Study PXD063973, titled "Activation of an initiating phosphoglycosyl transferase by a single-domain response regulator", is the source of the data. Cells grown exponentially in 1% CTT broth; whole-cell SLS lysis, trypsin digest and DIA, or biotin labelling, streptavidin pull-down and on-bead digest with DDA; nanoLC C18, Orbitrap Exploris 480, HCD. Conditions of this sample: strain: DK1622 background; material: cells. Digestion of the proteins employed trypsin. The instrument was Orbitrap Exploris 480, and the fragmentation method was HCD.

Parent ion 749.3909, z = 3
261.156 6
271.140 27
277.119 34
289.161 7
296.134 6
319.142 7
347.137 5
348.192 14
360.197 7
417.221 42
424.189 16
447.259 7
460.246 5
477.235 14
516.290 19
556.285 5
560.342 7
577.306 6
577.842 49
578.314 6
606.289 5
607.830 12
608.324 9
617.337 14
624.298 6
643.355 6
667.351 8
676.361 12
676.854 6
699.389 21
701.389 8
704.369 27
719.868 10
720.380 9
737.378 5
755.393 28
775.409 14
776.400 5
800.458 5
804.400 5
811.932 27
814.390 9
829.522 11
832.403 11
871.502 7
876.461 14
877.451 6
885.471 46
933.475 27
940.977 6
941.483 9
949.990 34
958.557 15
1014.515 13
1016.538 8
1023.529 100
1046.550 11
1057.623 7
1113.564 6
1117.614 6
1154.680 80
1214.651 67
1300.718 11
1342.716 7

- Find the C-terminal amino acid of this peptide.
  Arginine (R).

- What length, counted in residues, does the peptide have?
  A total of 23 residues.

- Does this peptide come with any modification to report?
  No, none to report.

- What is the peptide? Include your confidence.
  TVFEFIASHPALGTASTVGAGGR [high]

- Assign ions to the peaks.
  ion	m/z
int(FE)	277.12
y3	289.16
int(ASH)	296.13
b3	348.19
y4	360.20
y5	417.22
int(FEF)	424.19
b4	477.24
y6	516.29
b10-H2O^2+	556.29
b5-H2O	606.29
y14^2+	607.83
y7	617.34
b5	624.30
y15-H2O^2+	667.35
y15^2+	676.36
b13-H2O^2+	676.85
y8	704.37
y16^2+	719.87
b6	737.38
y17^2+	755.39
y9	775.41
y18^2+	811.93
y10	876.46
b8-H2O	877.45
y19^2+	885.47
y11	933.48
y20-H2O^2+	940.98
y20-NH3^2+	941.48
y20^2+	949.99
b9-H2O	1014.52
y21^2+	1023.53
y12	1046.55
y13	1117.61
y14	1214.65